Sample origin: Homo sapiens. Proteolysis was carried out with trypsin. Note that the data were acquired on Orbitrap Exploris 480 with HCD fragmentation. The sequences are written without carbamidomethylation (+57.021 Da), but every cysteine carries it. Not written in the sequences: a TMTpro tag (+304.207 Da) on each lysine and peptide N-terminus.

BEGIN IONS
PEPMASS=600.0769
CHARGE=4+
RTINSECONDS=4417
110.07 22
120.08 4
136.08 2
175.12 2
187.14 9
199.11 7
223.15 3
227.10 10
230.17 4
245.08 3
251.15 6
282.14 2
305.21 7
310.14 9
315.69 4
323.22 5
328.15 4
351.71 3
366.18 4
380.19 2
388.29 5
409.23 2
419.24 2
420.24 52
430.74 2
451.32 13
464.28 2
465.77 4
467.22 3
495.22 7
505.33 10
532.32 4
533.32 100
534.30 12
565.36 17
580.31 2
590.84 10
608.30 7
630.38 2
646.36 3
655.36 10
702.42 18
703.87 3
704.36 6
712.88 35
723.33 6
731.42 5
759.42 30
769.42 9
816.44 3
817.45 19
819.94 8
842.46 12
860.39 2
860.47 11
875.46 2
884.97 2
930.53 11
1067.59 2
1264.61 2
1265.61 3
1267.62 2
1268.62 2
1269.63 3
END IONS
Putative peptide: DLPETLN[Deamidated]ELHLDHNK
Chance of being right: 0.99
Chemical formula: C93[13C]14H171N23[15N]4O34; Calculated mass: 2396.2833 Da; Matched intensity: 86%; Cleavages seen: 14 of 14; Protein's organism: Homo sapiens; Observed mass: 2396.278 Da
Interpreted peaks: 533.32 b2; 420.24 b1; 712.88 y9(2+); 759.42 b4; 110.07 Imm-H; 817.45 y4; 702.42 y3; 565.36 y2; 451.32 y1; 842.46 b5-H2O; 534.30 y6(2+); 860.47 b5; 930.53 y5; 655.36 y8(2+); 590.84 y7(2+); 227.10 int PE; 505.33 a2; 310.14 int PET-H2O; 769.42 y10(2+); 819.94 y11(2+); 305.21 intact tag; 495.22 int N[Deamidated]ELH; 199.11 int PE-CO; 704.36 y9-NH3(2+); 251.15 int LH; 731.42 a4; 366.18 int HLD; 328.15 int PET; 465.77 y5(2+); 646.36 y8-H2O(2+); 703.87 y9-H2O(2+); 351.71 y3(2+); 223.15 int LH-CO; 245.08 int N[Deamidated]E; 875.46 y12-H2O(2+); 1067.59 y6; 380.19 int ELH; 409.23 y4(2+); 630.38 b3